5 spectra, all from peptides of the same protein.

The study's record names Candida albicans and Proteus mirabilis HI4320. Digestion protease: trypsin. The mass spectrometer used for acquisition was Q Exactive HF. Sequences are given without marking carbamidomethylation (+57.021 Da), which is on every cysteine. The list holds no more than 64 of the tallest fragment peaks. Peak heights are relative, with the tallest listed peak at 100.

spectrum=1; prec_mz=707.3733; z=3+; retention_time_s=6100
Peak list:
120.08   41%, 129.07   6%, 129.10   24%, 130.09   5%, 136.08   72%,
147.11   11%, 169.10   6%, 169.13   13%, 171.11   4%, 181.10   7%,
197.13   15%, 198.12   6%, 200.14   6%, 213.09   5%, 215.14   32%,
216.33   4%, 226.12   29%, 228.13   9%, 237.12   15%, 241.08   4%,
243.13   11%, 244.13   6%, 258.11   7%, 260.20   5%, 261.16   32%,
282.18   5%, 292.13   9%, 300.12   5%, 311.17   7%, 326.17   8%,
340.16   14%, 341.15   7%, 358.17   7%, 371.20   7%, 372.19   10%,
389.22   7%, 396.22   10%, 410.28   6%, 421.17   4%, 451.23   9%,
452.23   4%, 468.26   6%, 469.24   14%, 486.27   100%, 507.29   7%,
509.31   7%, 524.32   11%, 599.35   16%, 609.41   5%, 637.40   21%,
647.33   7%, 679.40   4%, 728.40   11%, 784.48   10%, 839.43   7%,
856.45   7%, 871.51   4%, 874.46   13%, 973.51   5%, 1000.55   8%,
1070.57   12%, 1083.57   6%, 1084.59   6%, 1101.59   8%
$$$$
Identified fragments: 120.08 = imm. F, 129.10 = y1-H2O, 130.09 = y1-NH3, 136.08 = imm. Y, 147.11 = y1, 169.10 = internal-PA, 197.13 = b4-NH3++, 198.12 = internal-PQ-CO, 200.14 = internal-LN-CO, 226.12 = internal-PQ, 228.13 = internal-LN, 244.13 = y2-NH3, 258.11 = internal-QE, 261.16 = y2, 282.18 = internal-PAL, 292.13 = internal-YQ, 340.16 = internal-PQN, 371.20 = y3-H2O, 372.19 = y3-NH3, 389.22 = y3, 396.22 = internal-PALN, 410.28 = b4, 421.17 = internal-YQE, 468.26 = y4-H2O, 469.24 = y4-NH3, 486.27 = y4, 507.29 = b5-NH3, 509.31 = internal-PALNI, 524.32 = b5, 599.35 = y5, 609.41 = a6, 637.40 = b6, 728.40 = y6, 784.48 = b7, 839.43 = y7-NH3, 856.45 = y7, 871.51 = b8, 1000.55 = b9, 1101.59 = b10
What it could be:
1. KPALNIFSETYQELPQNK (99%)

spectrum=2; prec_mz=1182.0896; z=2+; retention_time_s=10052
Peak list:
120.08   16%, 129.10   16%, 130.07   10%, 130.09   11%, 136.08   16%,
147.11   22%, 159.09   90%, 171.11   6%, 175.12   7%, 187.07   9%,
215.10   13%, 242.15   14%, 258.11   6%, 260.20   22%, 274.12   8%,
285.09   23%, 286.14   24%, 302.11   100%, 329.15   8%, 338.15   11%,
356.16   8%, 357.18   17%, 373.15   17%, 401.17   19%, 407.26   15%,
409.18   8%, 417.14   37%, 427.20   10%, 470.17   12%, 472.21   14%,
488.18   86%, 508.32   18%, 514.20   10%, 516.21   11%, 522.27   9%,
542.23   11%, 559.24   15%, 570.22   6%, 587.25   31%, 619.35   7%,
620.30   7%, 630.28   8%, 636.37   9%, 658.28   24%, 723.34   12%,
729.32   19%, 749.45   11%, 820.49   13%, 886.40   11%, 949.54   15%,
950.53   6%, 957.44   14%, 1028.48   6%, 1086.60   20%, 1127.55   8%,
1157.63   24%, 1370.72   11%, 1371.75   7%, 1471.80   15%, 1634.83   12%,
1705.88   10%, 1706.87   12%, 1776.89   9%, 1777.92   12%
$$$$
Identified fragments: 120.08 = imm. F, 129.10 = y1-H2O, 130.09 = y1-NH3, 136.08 = imm. Y, 147.11 = y1, 159.09 = imm. W, 171.11 = internal-VA, 187.07 = b2, 215.10 = internal-DV, 242.15 = internal-LQ, 260.20 = y2, 274.12 = internal-DW-CO, 286.14 = internal-DVA, 302.11 = internal-DW, 338.15 = internal-AHE, 357.18 = internal-DVAA, 373.15 = b3, 407.26 = y3, 409.18 = internal-AHEA, 417.14 = internal-DWD, 470.17 = b4-H2O, 488.18 = b4, 508.32 = y4, 516.21 = internal-DWDV, 587.25 = b5, 619.35 = y5-NH3, 630.28 = a6, 636.37 = y5, 658.28 = b6, 729.32 = b7, 749.45 = y6, 820.49 = y7, 949.54 = y8, 1086.60 = y9, 1157.63 = y10, 1370.72 = y12, 1471.80 = y13, 1634.83 = y14, 1705.88 = y15, 1706.87 = y15 iso1
What it could be:
1. ADWDVAAYTNVAHEALQTFLK (99%)

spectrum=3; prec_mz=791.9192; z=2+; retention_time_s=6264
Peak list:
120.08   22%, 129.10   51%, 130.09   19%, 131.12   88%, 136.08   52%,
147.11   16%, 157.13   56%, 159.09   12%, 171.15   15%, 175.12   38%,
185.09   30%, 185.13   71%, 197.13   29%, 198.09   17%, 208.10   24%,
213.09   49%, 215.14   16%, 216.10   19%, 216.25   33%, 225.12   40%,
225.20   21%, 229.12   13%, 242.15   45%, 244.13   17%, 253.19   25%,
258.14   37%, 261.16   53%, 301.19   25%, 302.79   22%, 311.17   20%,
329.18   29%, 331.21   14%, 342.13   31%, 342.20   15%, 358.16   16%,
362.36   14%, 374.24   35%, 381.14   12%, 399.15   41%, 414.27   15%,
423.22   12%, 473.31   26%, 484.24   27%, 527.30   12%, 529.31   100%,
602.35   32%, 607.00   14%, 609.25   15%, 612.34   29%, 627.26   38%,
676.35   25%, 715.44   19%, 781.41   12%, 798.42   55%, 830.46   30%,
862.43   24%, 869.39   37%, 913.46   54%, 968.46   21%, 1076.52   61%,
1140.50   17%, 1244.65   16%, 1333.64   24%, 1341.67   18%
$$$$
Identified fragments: 129.10 = y1-H2O, 130.09 = y1-NH3, 147.11 = y1, 225.12 = b2-NH3, 242.15 = b2, 244.13 = y2-NH3, 261.16 = y2, 374.24 = y3, 473.31 = y4, 602.35 = y5, 715.44 = y6, 830.46 = y7, 1244.65 = y11, 1341.67 = y12
What it could be:
1. LQPDEGIDIEVLNK (99%)
Further peaks fit a co-eluting peptide: LASGLYDWM[Oxidation]PTGVR (2+), giving 175.12 = y1, 185.13 = b2, 329.18 = b4, 331.21 = y3, 529.31 = y5, 676.35 = y6, 862.43 = y7

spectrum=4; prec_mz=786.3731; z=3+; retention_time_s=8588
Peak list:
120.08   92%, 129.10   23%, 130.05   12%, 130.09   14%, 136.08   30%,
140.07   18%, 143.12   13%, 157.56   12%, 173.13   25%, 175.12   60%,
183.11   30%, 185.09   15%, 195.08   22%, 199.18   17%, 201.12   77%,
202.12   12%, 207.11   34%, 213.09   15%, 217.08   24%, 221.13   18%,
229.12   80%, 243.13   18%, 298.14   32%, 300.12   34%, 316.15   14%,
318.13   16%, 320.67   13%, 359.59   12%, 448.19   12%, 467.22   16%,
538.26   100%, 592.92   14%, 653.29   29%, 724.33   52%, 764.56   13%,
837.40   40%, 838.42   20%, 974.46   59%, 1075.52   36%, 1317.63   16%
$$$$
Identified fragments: 120.08 = imm. F, 136.08 = imm. Y, 175.12 = y1, 201.12 = a2, 202.12 = a2 iso1, 217.08 = internal-SE, 229.12 = b2, 298.14 = internal-DLS-H2O, 300.12 = internal-SET-H2O, 316.15 = internal-DLS, 318.13 = internal-SET, 467.22 = y3, 538.26 = y4, 653.29 = y5, 724.33 = y6, 837.40 = y7, 974.46 = y8, 1075.52 = y9, 1317.63 = y11
What it could be:
1. LDLSFSETFNQTHLADAYER (98%)

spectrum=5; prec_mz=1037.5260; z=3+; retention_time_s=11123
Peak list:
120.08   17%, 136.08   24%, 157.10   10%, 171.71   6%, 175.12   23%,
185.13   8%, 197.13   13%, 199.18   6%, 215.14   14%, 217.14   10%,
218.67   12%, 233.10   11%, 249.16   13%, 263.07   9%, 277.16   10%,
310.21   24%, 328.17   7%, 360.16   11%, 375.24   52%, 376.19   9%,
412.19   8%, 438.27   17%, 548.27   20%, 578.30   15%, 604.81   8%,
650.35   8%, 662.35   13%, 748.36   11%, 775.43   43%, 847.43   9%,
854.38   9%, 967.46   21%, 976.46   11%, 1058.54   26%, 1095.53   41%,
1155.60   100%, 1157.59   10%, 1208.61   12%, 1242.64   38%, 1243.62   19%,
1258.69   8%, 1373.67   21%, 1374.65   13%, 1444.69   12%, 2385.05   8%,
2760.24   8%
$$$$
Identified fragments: 175.12 = y1, 185.13 = internal-IA, 197.13 = internal-LT-H2O, 215.14 = internal-LT, 233.10 = internal-TM, 263.07 = b2, 375.24 = y3, 548.27 = b9++, 578.30 = y11++, 604.81 = b10++, 662.35 = y6, 775.43 = y7, 854.38 = b7, 967.46 = b8, 1058.54 = y10, 1095.53 = b9, 1155.60 = y11, 1208.61 = b10, 1242.64 = y12, 1373.67 = y13
What it could be:
1. DM[Oxidation]VQNHLLQILTMIAMSPPADLTADSIR (99%)

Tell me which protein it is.
Glucose-6-phosphate 1-dehydrogenase (zwf, B4EVU4, Proteus mirabilis).

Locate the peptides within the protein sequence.
ADWDVAAYTNVAHEALQTFLK (51-71), DMVQNHLLQILTMIAMSPPADLTADSIR (234-261), KPALNIFSETYQELPQNK (354-371), LQPDEGIDIEVLNK (376-389), LDLSFSETFNQTHLADAYER (404-423).

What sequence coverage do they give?
101 of 491 residues, which is 21%.